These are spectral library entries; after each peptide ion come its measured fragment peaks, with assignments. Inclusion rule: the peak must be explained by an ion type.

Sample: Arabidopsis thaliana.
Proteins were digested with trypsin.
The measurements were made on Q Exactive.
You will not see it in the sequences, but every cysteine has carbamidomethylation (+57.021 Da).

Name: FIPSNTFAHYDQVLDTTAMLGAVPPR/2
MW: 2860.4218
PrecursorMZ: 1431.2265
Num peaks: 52
120.082 73 imm. F
175.120 134 y1
233.166 90 a2
261.160 79 b2
272.172 56 y2
299.137 82 internal PSN
351.214 43 y3-18
352.199 132 y3-17
369.227 999 y3
400.185 94 internal PSNT
468.296 104 y4
539.330 41 y5
547.254 66 internal PSNTF
596.356 241 y6
618.292 108 internal PSNTFA
709.443 101 y7
840.477 117 y8
861.408 59 b8-17
878.442 62 b8
911.514 110 y9
987.512 71 a9
992.514 110 y18^2+
998.478 40 b9-17
1012.568 125 y10
1015.505 225 b9
1101.550 39 y20^2+
1113.616 488 y11
1152.070 49 y21^2+
1178.565 138 b10
1228.642 234 y12
1292.150 104 y24-18^2+
1292.647 220 y24-17^2+
1293.613 216 b11
1301.140 948 y24^2+
1341.731 324 y13
1421.684 66 b12
1422.220 101 prec-18^2+
1422.693 239 prec-17^2+
1440.802 144 y14
1520.729 111 b13
1551.842 81 y15-17
1568.860 228 y15
1633.797 47 b14
1683.882 351 y16
1748.837 112 b15
1846.960 411 y17
1849.898 52 b16
1984.014 351 y18
2055.038 150 y19
2202.092 50 y20
2493.207 83 b23
2494.200 139 b23 13C
P(correct): 0.99

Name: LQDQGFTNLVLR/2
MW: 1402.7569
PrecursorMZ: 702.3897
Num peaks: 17
120.082 130 imm. F
175.120 182 y1
225.125 219 b2-17
242.151 372 b2
244.094 77 internal QD
288.205 75 y2
340.148 43 b3-17
357.180 76 b3
387.275 73 y3
636.841 111 y11-18^2+
715.448 374 y6
862.523 140 y7
919.540 531 y8
1030.566 150 y9-17
1047.599 289 y9
1162.628 999 y10
1273.649 60 y11-17
P(correct): 0.99

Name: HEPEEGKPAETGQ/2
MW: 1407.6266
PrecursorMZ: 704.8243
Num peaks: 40
130.051 32 y1-17
147.077 82 y1
169.098 39 internal PA
186.125 27 internal GK
187.072 30 y2-17
199.110 21 internal EP-28
204.098 34 y2
227.104 35 internal EP
239.115 443 a2
249.099 356 b2-18
267.110 999 b2
287.136 14 y3-18
288.119 47 y3-17
297.158 24 internal EGK-18
298.140 83 internal PAE
305.147 29 y3
315.169 32 internal EGK
316.115 12 internal EEG
356.146 62 internal EPE
413.169 39 internal PEEG
456.211 25 internal PAETG
541.264 210 internal PEEGK
571.776 21 y11^2+
584.270 45 y6-18
594.276 14 b11-18^2+
602.281 368 y6
622.254 33 b5
638.319 10 internal PEEGKP
696.304 11 prec-17^2+
730.376 23 y7
787.399 72 y8
807.360 46 b7
916.440 59 y9
1045.493 27 y10
1104.498 11 b10
1124.529 64 y11-18
1125.512 61 y11-17
1142.537 666 y11
1253.559 26 y12-18
1271.579 29 y12
P(correct): 0.99

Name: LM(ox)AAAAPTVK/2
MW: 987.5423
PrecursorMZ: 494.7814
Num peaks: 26
129.103 917 y1-18
130.087 331 y1-17
147.114 497 y1
197.130 429 b2-64
214.120 80 internal AAA
240.135 75 internal AAP
246.183 140 y2
261.128 376 b2
268.168 67 b3-64
280.167 114 internal PTV-18
285.157 62 internal AAAA
298.179 84 internal PTV
332.166 92 b3
347.232 39 y3
406.239 145 y9-64^2+
426.275 141 y4-18
438.239 70 y9^2+
444.285 755 y4
462.782 109 prec-64^2+
481.281 40 b6-64
497.311 32 y5-18
515.323 174 y5
586.360 336 y6
657.397 421 y7
728.435 999 y8
875.471 88 y9
P(correct): 0.99

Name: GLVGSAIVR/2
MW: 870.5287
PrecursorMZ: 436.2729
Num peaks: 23
129.103 77 internal VG-28
143.119 517 a2
157.098 51 internal VG
158.093 32 y1-17
171.114 254 b2
175.120 218 y1
185.166 35 internal LV-28
213.161 11 internal LV
257.163 50 y2-17
270.182 23 b3
274.188 41 y2
292.681 19 y6-18^2+
315.167 22 internal VGSA
329.183 36 internal GSAI
370.247 12 y3-17
387.274 54 y3
458.310 88 y4
545.344 193 y5
584.354 76 y6-18
602.365 999 y6
683.422 29 y7-18
684.412 26 y7-17
701.433 501 y7
P(correct): 0.99

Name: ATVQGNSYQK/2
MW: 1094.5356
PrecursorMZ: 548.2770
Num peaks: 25
129.103 216 y1-18
130.087 61 y1-17
136.076 54 imm. Y
145.098 376 a2
147.113 220 y1
155.082 140 b2-18
173.093 341 b2
173.129 323 internal TV-28
201.124 41 internal TV
228.135 257 internal VQ
254.151 324 b3-18
257.162 69 y2-18
258.146 196 y2-17
259.105 39 internal GNS
275.172 200 y2
403.694 198 y7-18^2+
438.233 100 y3
525.267 185 y4
639.307 62 y5
696.335 999 y6
806.379 163 y7-18
807.367 786 y7-17
824.394 416 y7
906.429 52 y8-17
923.459 306 y8
P(correct): 0.99